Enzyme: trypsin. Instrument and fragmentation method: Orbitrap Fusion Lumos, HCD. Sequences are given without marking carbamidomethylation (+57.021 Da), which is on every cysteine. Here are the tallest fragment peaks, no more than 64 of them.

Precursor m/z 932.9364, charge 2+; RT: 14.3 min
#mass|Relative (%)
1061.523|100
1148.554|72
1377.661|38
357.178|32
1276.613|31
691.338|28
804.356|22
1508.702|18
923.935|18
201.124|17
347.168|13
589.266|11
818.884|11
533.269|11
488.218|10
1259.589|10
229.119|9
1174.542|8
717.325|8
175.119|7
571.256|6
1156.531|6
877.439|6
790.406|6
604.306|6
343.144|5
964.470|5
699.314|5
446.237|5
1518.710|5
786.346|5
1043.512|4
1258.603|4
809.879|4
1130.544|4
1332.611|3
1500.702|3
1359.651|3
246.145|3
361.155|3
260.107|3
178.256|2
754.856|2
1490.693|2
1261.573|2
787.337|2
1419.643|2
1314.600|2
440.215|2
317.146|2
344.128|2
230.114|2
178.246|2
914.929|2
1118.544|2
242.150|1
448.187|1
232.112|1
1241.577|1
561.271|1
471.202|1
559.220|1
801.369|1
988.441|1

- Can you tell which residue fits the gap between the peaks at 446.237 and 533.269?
  Measured gap 87.032 versus residue mass 87.032: a match to serine (S).

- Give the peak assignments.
  1061.523 (y11), 1148.554 (y12), 1377.661 (y14), 357.178 (b3), 1276.613 (y13), 691.338 (y7), 804.356 (b7), 1508.702 (y15), 923.935 (precursor-H2O^2+), 201.124 (a2), 347.168 (y3), 589.266 (b5), 818.884 (y16^2+), 533.269 (y5), 488.218 (b4), 1259.589 (y13-NH3), 229.119 (b2), 1174.542 (b11), 717.325 (b6), 175.119 (y1), 571.256 (b5-H2O), 1156.531 (b11-H2O), 877.439 (y9), 790.406 (y8), 604.306 (y6), 343.144 (QMT-H2O internal), 964.470 (y10), 699.314 (b6-H2O), 446.237 (y4), 1518.710 (b15), 786.346 (b7-H2O), 1043.512 (y11-H2O), 1258.603 (y13-H2O), 809.879 (y16-H2O^2+), 1130.544 (y12-H2O), 1332.611 (b13), 1500.702 (b15-H2O), 1359.651 (y14-H2O), 361.155 (QMT internal), 260.107 (QM internal), 754.856 (y15^2+), 1490.693 (y15-H2O), 1261.573 (b12), 787.337 (b7-NH3), 1419.643 (b14), 1314.600 (b13-H2O), 317.146 (TQS internal), 230.114 (TQ internal), 242.150 (IQ internal), 448.187 (MTQS internal), 232.112 (QM-CO internal), 561.271 (a5), 988.441 (b9)

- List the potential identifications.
  DIQMTQSPSSVSASVGDR - 99%